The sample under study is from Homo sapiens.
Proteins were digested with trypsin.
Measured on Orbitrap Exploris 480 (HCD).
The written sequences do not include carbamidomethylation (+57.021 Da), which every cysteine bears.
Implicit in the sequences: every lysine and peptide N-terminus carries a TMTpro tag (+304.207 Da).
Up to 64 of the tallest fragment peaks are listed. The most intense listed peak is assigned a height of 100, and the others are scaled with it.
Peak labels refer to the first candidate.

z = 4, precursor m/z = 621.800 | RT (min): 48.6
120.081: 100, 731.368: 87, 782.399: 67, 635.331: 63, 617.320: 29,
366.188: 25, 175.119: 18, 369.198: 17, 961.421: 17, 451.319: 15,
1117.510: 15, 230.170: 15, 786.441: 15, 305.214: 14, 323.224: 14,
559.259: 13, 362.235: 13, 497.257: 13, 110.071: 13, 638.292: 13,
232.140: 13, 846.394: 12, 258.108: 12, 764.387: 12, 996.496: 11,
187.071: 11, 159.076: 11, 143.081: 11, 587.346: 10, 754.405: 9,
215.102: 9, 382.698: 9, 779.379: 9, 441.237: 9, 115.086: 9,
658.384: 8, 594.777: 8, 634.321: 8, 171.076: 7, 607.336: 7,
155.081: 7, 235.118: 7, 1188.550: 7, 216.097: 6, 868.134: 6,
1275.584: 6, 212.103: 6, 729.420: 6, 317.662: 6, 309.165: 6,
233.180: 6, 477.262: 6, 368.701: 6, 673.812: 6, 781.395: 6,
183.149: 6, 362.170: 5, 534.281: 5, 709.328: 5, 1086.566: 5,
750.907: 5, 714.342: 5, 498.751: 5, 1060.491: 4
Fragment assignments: 175.12 -> y1, 232.14 -> y2, 369.20 -> y3, 497.26 -> y4, 634.32 -> y5, 317.66 -> y5++, 731.37 -> y6, 366.19 -> y6++, 846.39 -> y7, 961.42 -> y8, 1060.49 -> y9, 1117.51 -> y10, 559.26 -> y10++, 1188.55 -> y11, 594.78 -> y11++, 1275.58 -> y12, 638.29 -> y12++, 673.81 -> y13++, 709.33 -> y14++, 362.24 -> b1, 477.26 -> b2, 534.28 -> b3, 635.33 -> b4, 782.40 -> b5, 996.50 -> b7, 714.34 -> y6-NH3, 617.32 -> b4-H2O, 764.39 -> b5-H2O, 607.34 -> a4, 754.41 -> a5, 115.09 -> int(AA-CO), 143.08 -> int(AA), 159.08 -> int(GT), 187.07 -> int(DA), 215.10 -> int(VD), 216.10 -> int(SAG), 235.12 -> int(PH), 258.11 -> int(DAA), 362.17 -> int(FVD), 110.07 -> H immonium, 120.08 -> F immonium, 305.21 -> tag ion
Putative peptide: GDGTFVDAAASAGVDDPHQHGR
Conf.: near certain, 99%
Formula: C98[13C]7H159N31[15N]2O37
From protein: Cartilage acidic protein 1 (CRTAC1, Q9NQ79)
Observed mass: 2483.171 Da